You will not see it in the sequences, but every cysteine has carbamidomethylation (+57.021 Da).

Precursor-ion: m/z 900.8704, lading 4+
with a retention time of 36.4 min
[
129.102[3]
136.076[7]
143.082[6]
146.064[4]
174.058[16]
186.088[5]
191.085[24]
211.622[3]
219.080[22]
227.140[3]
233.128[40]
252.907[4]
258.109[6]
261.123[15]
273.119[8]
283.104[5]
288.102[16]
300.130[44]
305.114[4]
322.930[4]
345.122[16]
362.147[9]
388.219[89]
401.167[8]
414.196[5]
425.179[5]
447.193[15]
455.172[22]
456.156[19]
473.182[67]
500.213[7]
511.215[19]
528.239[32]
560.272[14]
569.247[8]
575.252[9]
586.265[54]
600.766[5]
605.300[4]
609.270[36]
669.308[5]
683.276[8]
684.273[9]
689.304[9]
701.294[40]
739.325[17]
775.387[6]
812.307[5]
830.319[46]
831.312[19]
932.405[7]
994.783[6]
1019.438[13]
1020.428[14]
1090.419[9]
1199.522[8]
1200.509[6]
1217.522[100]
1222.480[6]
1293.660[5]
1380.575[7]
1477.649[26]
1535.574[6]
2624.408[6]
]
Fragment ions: 388.219: y4; 560.272: y6; 689.304: y7; 932.405: y9; 1019.438: y10; 1217.522: y12; 609.270: y12 2+; 1380.575: y13; 1477.649: y14; 739.325: y14 2+; 219.080: b2; 447.193: b4; 575.252: b6; 1535.574: b15; 129.102: y1-H2O; 1199.522: y12-H2O; 1200.509: y12-NH3; 600.766: y12-NH3 2+; 500.213: b5-H2O; 191.085: a2; 186.088: GQ internal; 233.128: PY-CO internal; 258.109: EQ internal; 261.123: PY internal; 273.119: SGQ internal; 401.167: PTSD internal; 136.076: imm. Y
Proposed peptide: SMLDAGPDSW(+15.99)GSDAEQSTSGQPYPTSDQEGDPGSK
Confidence: likely
Close rivals: SMLDAGP(+15.99)DSWGSDAEQSTSGQPYPTSDQEGDPGSK (unlikely)
Precursor neutral mass: 3599.452 Da

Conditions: Derived from Homo sapiens. Protein cleavage by trypsin. MS/MS fragmentation: HCD.